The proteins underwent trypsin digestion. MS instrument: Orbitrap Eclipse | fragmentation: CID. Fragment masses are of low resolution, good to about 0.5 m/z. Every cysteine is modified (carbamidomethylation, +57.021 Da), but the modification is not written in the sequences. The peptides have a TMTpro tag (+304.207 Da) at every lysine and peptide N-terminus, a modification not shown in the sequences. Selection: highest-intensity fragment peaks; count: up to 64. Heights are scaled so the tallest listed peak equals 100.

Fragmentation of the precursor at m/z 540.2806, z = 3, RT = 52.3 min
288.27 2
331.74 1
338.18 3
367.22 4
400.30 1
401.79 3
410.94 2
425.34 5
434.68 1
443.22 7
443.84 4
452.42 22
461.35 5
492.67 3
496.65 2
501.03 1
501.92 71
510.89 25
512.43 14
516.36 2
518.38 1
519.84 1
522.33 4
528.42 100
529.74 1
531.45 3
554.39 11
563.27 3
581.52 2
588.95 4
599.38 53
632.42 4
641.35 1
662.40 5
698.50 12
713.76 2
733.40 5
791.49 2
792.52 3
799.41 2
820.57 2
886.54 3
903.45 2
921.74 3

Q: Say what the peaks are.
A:
y(2) +YR: 338.18
y(3) +S: 425.34
y(4) +S: 512.43
y(5) +S: 599.38
y(6) +V: 698.50
y(7) +T: 799.41
y(8) +S: 886.54
y(8)^2+: 443.84
y(10)^2+ +VA: 528.42
b(2) +EE: 563.27
b(3) +V: 662.40
b(4) +A: 733.40
b(6) +ST: 921.74
b(6)^2+: 461.35
b(7)^2+ +V: 510.89
b(8)^2+ +S: 554.39
b(6)-H2O^2+: 452.42
b(7)-H2O^2+: 501.92
b(9)-H2O^2+: 588.95
b(10)-H2O^2+: 632.42

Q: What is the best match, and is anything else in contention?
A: EEVASTVSSSYR - secure

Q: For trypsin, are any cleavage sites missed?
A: Missed sites: 0.

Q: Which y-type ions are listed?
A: y2, y3, y4, y5, y6, y7, y8 and y10.

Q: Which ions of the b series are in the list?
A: b2, b3, b4, b6, b7 and b8.

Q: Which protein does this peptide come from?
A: Microtubule-associated protein 6 (Map6, Q7TSJ2), residues 420 to 431.